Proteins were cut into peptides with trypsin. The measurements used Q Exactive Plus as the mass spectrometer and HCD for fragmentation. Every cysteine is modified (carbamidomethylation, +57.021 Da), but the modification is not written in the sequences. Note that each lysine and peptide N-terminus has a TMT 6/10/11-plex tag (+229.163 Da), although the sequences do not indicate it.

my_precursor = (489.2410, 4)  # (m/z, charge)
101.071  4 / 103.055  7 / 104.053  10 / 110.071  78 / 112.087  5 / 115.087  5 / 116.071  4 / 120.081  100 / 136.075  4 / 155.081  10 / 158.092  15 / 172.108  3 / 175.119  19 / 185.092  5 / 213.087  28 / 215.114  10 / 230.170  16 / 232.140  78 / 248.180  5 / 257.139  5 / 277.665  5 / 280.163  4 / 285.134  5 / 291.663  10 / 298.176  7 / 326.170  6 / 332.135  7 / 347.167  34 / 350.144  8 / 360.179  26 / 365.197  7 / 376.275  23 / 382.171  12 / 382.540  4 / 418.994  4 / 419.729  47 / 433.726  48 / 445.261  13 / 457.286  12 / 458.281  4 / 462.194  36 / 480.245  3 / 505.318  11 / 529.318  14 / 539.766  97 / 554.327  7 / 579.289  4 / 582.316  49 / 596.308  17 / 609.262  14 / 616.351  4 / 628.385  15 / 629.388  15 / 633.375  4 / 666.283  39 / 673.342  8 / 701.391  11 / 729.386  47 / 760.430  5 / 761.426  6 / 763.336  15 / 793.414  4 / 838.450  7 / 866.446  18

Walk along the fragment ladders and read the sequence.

For precursor m/z 489.2410 and charge 4+: neutral mass 1952.935 Da.

y series from the C-terminal end, starting value H2O + H+ (19.018):
y1 175.119: +156.101 = R
y2 232.140: +57.021 = G
y3 347.167: +115.027 = D
y4 462.194: +115.027 = D
y5 609.262: +147.068 = F
y6 666.283: +57.021 = G
y7 763.336: +97.053 = P
From: last y ion; to: whole peptide (MH+); difference: 1190.61 = residues left unassigned

b ladder (N-terminus first), start = proton (1.007):
b2 445.261: +444.254 = a gap that may be N + T, or Q + S, after taking off the terminal +229.16 (this step gives no order)
b3 582.316: +137.055 = H
b4 729.386: +147.070 = F
b5 866.446: +137.060 = H

Joining the ladders at b 866.446 and y 763.336: 325.17 = residues left unassigned

That gives [444.254 Da]HFH[325.17 Da]PGFDDGR; these steps do not settle the rest.

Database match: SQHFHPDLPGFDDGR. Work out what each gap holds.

444.254: (tmt)-SQ, 444.254 by calculation
325.17: PDL, 325.164 by calculation
The peptide's calculated mass is 1952.933 Da.

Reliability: confident, 99%
Fragment ions:
- imm(F), 120.081
- b7^2, 539.766
- imm(H), 110.071
- y2, 232.140
- b3, 582.316
- b5^2, 433.726
- b4, 729.386
- y6, 666.283
- y4, 462.194
- y3, 347.167
- int. PD, 213.087
- b7^3, 360.179
- y1, 175.119
- b5, 866.446
- b8^2, 596.308
- cleaved tag, 230.170
- y1-NH3, 158.092
- y7, 763.336
- y5, 609.262
- b2, 445.261
- y7^2, 382.171
- a4, 701.391
- int. PG, 155.081
- y2-NH3, 215.114
- b3^2, 291.663
- int. HPD, 350.144
- b10^2, 673.342
- a3, 554.327
- a5, 838.450
- b4^2, 365.197
- int. PDL, 326.170
- int. HF-CO, 257.139
- int. PD-CO, 185.092
- int. HF, 285.134
- imm(R-NH3), 112.087
- imm(Q), 101.071
- int. PDLPG, 480.245